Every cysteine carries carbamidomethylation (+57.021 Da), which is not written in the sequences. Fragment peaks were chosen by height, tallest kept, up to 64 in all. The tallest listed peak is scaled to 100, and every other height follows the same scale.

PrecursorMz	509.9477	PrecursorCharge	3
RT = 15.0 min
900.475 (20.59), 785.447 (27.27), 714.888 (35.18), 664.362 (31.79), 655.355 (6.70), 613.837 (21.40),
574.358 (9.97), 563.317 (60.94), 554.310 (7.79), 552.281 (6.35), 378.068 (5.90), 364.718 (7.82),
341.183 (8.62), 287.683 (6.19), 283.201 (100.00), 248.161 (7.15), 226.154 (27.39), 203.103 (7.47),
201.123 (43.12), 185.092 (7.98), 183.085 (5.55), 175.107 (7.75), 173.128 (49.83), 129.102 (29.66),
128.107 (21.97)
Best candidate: VTTTPKN[+0.9840]GPGPTKTK [almost certain, 99%]
Modifications: deamidation on N7
Calculated monoisotopic mass: 1526.8304 Da
Error: -6.0 ppm
Matched intensity: 75%
Bonds covered: 9 of 14
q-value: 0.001
Protein's organism: Homo sapiens
Neutral mass: 1526.821 Da
Order taken from the database: P5-K6, P9-G10, P11-K13, T14-K15
Explained peaks:
| m/z | ion |
|---|---|
| 248.161 | y2 |
| 574.358 | y5 |
| 287.683 | y5++ |
| 364.718 | y7++ |
| 785.447 | y8 |
| 900.475 | y9 |
| 563.317 | y11++ |
| 613.837 | y12++ |
| 664.362 | y13++ |
| 714.888 | y14++ |
| 201.123 | b2 |
| 129.102 | y1-H2O |
| 554.310 | y11-H2O++ |
| 655.355 | y13-H2O++ |
| 173.128 | a2 |
| 175.107 | TT-CO internal |
| 185.092 | TT-H2O internal |
| 203.103 | TT internal |
| 226.154 | PK internal |
| 341.183 | PKN[+0.9840] internal |

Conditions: Sample from Homo sapiens. Proteins were digested with trypsin. Fragmentation was done with HCD.